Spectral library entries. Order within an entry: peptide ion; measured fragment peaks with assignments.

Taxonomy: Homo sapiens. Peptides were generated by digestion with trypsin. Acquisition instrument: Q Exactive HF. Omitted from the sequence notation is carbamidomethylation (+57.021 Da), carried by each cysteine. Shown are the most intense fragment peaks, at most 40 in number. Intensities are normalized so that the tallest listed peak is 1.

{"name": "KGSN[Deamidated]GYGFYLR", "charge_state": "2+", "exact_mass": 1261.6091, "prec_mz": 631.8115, "data": [[110.072,0.142],[120.081,0.047,"F immonium"],[129.102,0.755],[130.086,0.092],[136.076,0.158,"Y immonium"],[141.102,0.049],[147.113,0.041],[158.091,0.033,"y_1-NH3+"],[171.113,0.038],[175.119,0.272,"y_1+"],[185.165,0.099],[186.123,0.100,"b_2+"],[204.134,0.035],[213.159,0.053],[226.118,0.157],[227.176,0.035],[278.113,0.031,"int. GYG"],[288.204,0.040,"y_2+"],[291.165,0.057],[305.975,0.052],[325.187,0.035],[361.217,0.043],[370.171,0.050,"b_4-H2O+"],[388.182,0.342,"b_4+"],[419.225,0.116],[451.263,0.040,"y_3+"],[490.258,0.054],[495.168,0.033],[589.325,0.048],[622.803,0.048,"parent-H2O++"],[655.352,0.136,"y_5+"],[818.414,0.122,"y_6+"],[875.440,1.000,"y_7+"],[900.502,0.034],[944.460,0.051],[972.448,0.039],[975.411,0.031,"b_9+"],[990.465,0.249,"y_8+"],[1077.493,0.222,"y_9+"],[1134.521,0.500,"y_10+"]]}
Match probability: 99%